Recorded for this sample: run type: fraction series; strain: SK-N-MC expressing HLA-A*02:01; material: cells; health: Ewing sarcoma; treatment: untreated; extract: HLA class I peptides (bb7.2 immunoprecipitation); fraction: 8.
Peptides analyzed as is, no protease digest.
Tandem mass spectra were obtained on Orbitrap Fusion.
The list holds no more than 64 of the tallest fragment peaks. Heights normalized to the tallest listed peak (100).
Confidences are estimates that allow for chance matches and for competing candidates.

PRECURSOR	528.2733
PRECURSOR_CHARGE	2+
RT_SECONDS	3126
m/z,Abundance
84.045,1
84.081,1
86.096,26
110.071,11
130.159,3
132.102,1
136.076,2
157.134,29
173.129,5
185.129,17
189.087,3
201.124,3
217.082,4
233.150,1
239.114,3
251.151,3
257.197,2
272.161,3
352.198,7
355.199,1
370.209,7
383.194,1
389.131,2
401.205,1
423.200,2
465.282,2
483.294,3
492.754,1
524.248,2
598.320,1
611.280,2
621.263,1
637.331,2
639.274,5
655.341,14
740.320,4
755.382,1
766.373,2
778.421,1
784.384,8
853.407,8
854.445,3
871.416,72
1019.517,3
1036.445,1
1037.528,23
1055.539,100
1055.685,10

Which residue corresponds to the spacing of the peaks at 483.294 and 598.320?
Gap of 115.026 observed, consistent with residue mass 115.027 for aspartate (D).

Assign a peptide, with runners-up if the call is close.
ALSEGDIHTL (very strong, 99%)

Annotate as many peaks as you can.
132.102 = y1 | 233.150 = y2 | 370.209 = y3 | 483.294 = y4 | 598.320 = y5 | 655.341 = y6 | 784.384 = y7 | 871.416 = y8 | 492.754 = y9^2+ | 185.129 = b2 | 272.161 = b3 | 401.205 = b4 | 352.198 = y3-H2O | 465.282 = y4-H2O | 637.331 = y6-H2O | 766.373 = y7-H2O | 853.407 = y8-H2O | 383.194 = b4-H2O | 157.134 = a2 | 1055.539 = precursor | 173.129 = LS-CO internal | 189.087 = SE-CO internal | 201.124 = LS internal | 217.082 = SE internal | 239.114 = HT internal | 251.151 = IH internal | 389.131 = SEGD internal | 423.200 = GDIH internal | 84.045 = immonium E-H2O | 86.096 = immonium L/I | 110.071 = immonium H